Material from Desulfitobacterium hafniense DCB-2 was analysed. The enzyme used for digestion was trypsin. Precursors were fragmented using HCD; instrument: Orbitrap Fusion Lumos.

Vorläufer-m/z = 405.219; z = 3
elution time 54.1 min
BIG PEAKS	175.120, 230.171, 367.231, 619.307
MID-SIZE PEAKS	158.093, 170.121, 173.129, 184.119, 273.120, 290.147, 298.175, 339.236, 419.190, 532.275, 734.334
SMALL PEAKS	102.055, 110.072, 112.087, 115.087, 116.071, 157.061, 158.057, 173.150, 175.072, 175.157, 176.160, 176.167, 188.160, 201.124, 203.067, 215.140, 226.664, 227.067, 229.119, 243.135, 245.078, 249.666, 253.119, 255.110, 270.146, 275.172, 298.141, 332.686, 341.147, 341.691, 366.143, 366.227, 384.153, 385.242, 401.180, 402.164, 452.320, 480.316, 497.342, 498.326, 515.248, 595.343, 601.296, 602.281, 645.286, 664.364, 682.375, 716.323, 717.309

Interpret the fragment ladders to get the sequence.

The precursor ion (m/z 405.219, charge 3+) has a neutral mass of 1212.635 Da.

From a start of water plus a proton (19.018), the y ions read from the C-terminal end:
y1 175.120: +156.102 = R
y2 290.147: +115.027 = D
y3 419.190: +129.043 = E
y4 532.275: +113.085 = L/I
y5 619.307: +87.032 = S
y6 734.334: +115.027 = maybe D
Delta (MH+ - last y): 479.31 = a mass that would fit H + L/I, after taking off the terminal +229.16

Starting from a proton (1.007), the b series reads from the N-terminus:
b1 367.231: +366.224 = H with the terminal +229.16
b2 480.316: +113.085 = L/I
b3 595.343: +115.027 = maybe D
b4 682.375: +87.032 = S

What the steps support is (tmt)-HL{115.027}SLEDR; they leave the rest open. Read L as L or I.

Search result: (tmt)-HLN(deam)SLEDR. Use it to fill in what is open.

Gap 115.027 -> N(deam) (115.027)
Its calculated mass is 1212.630 Da, and the precursor gives 1212.635.

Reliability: 99%
Peak assignments: 102.055 -> Imm-E | 110.072 -> Imm-H | 112.087 -> Imm-R-NH3 | 158.093 -> y_1-NH3 | 173.129 -> int(SL-CO) | 175.072 -> int(N(deam)S-CO) | 175.120 -> y_1 | 184.119 -> b_1++ | 201.124 -> int(SL) | 203.067 -> int(N(deam)S) | 215.140 -> int(LE-CO) | 227.067 -> int(ED-H2O) | 229.119 -> int(LN(deam)) | 230.171 -> cleaved tag | 243.135 -> int(LE) | 245.078 -> int(ED) | 273.120 -> y_2-NH3 | 290.147 -> y_2 | 298.175 -> b_3++ | 332.686 -> b_4-H2O++ | 339.236 -> a_1 | 341.691 -> b_4++ | 367.231 -> b_1 | 401.180 -> y_3-H2O | 402.164 -> y_3-NH3 | 419.190 -> y_3 | 452.320 -> a_2 | 480.316 -> b_2 | 515.248 -> y_4-NH3 | 532.275 -> y_4 | 595.343 -> b_3 | 601.296 -> y_5-H2O | 602.281 -> y_5-NH3 | 619.307 -> y_5 | 664.364 -> b_4-H2O | 682.375 -> b_4 | 716.323 -> y_6-H2O | 717.309 -> y_6-NH3 | 734.334 -> y_6